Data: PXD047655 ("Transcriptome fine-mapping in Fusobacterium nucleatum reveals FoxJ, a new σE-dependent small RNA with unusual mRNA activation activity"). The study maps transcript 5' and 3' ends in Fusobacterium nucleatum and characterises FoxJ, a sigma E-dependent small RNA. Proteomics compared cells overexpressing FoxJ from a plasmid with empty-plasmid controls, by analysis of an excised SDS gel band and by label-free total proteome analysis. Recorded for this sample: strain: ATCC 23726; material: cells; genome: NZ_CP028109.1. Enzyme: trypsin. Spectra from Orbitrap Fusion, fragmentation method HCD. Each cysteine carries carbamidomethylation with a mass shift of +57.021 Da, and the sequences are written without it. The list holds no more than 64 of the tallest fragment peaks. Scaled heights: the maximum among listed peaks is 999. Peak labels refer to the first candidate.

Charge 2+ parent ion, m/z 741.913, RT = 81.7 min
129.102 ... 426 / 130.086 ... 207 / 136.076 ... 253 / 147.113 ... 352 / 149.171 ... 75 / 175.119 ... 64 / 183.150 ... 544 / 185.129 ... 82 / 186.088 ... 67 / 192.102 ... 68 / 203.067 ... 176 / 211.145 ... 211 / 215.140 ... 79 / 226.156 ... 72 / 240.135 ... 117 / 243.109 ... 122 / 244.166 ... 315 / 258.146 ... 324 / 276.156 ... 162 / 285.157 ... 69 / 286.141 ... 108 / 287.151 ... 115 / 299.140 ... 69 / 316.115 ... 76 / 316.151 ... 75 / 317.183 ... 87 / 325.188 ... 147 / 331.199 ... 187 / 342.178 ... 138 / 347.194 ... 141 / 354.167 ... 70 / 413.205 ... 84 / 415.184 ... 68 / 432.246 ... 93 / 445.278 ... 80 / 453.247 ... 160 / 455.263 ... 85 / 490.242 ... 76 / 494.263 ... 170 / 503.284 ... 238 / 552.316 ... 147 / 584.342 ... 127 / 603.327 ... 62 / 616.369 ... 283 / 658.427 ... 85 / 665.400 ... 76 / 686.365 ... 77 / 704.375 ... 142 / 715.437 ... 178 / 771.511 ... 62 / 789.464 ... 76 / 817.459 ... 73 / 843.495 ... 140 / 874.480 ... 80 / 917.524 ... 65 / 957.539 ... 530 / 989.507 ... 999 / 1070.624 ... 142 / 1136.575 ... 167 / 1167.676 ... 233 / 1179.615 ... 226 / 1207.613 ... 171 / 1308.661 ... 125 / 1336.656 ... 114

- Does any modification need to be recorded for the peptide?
  No modification to report.

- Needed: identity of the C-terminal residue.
  Lysine, K.

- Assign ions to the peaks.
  [(147.113, "y1 +K"), (244.166, "y2 +P"), (331.199, "y3 +S"), (432.246, "y4 +T"), (503.284, "y5 +A"), (616.369, "y6 +I"), (715.437, "y7 +V"), (843.495, "y8 +Q"), (957.539, "y9 +N"), (1070.624, "y10 +I"), (1167.676, "y11 +P"), (584.342, "y11++"), (203.067, "b2 +SD"), (316.151, "b3 +L"), (413.205, "b4 +P"), (129.102, "y1-H2O"), (130.086, "y1-NH3"), (226.156, "y2-H2O"), (286.141, "int. TSP"), (325.188, "int. PIN"), (342.178, "int. NQV"), (453.247, "int. PINQ"), (455.263, "int. INQV"), (552.316, "int. PINQV"), (665.400, "int. PINQVI")]

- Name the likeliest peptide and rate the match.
  SDLPINQVIATSPK
Confidence: high, 99%

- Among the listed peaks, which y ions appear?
  y1, y2, y3, y4, y5, y6, y7, y8, y9, y10 and y11.

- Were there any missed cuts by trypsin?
  Zero.